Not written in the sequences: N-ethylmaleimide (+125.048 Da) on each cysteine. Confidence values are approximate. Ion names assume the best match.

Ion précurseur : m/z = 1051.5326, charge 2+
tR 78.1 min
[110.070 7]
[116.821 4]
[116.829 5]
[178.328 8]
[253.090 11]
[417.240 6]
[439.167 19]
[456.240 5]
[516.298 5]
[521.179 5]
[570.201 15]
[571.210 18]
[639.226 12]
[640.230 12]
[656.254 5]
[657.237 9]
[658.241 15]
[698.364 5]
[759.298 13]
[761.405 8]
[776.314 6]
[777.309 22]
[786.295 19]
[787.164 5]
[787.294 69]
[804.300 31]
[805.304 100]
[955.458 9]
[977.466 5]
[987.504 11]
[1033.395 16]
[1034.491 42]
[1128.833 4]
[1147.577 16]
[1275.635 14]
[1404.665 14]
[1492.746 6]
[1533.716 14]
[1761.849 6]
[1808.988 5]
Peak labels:
  417.24 y3 +LER
  761.41 y7
  977.47 y9 +SE
  1034.49 y10 +G
  1147.58 y11 +I
  1275.64 y12 +Q
  1404.67 y13 +E
  1533.72 y14 +E
  456.24 b5
  698.36 b7 +LE
  955.46 b9 +EQ
Candidate sequences:
1. IGAVDLEEQIGSESSAVLER (highly likely, 90%)
Chemical formula: C88H148N24O35
Theoretical neutral mass: 2101.0539 Da
Precursor mass error: -1.5 ppm
Intensity explained: 23%
Bonds covered: 9 of 19
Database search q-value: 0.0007
Observed mass: 2101.051 Da
Residues the ladder does not order: I1-D5, S12-E13, S14-V17, L18-R20

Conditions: Species listed for the study: Yarrowia lipolytica and Rhodotorula toruloides. Recorded for this sample: strain: IFO0880; material: cells; method: label-free data-dependent acquisition, Orbitrap Fusion Lumos. Proteolytic enzyme: trypsin. Acquired with HCD fragmentation.